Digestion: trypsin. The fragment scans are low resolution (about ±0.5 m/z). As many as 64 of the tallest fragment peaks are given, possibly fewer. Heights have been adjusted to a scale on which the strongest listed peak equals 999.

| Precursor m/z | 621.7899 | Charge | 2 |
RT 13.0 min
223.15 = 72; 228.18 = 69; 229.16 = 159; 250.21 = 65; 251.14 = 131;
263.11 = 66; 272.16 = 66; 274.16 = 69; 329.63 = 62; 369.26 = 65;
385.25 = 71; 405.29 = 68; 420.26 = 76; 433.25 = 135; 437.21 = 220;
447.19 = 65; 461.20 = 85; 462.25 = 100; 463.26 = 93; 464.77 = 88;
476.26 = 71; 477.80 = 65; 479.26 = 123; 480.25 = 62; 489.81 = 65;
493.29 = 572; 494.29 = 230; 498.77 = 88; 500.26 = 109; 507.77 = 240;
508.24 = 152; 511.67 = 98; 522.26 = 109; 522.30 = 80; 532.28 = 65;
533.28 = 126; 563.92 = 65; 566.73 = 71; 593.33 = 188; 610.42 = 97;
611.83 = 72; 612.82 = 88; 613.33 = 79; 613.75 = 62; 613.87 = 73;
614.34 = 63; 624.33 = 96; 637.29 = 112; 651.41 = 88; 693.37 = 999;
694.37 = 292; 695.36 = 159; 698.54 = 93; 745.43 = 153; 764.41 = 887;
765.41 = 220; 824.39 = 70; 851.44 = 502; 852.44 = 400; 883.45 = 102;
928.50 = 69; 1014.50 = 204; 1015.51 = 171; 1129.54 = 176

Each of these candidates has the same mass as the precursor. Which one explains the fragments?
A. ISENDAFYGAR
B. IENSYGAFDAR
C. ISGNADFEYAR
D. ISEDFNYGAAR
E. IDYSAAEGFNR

IDYSAAEGFNR, candidate E. Matching the b and y ions to the spectrum gives 2 for A, 3 for B, 2 for C, 2 for D and 9 for E.

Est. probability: 99%
Labelled peaks: 493.29 -> y4, 693.37 -> y6, 764.41 -> y7, 851.44 -> y8, 1014.50 -> y9, 507.77 -> y9(2+), 1129.54 -> y10, 229.16 -> b2, 479.26 -> b4, 272.16 -> y2-NH3, 476.26 -> y4-NH3, 498.77 -> y9-H2O(2+), 461.20 -> b4-H2O, 462.25 -> b4-NH3, 532.28 -> b5-H2O, 522.26 -> a5, 593.33 -> a6, 612.82 -> p-H2O(2+), 494.29 -> y4 M+1, 694.37 -> y6 M+1, 765.41 -> y7 M+1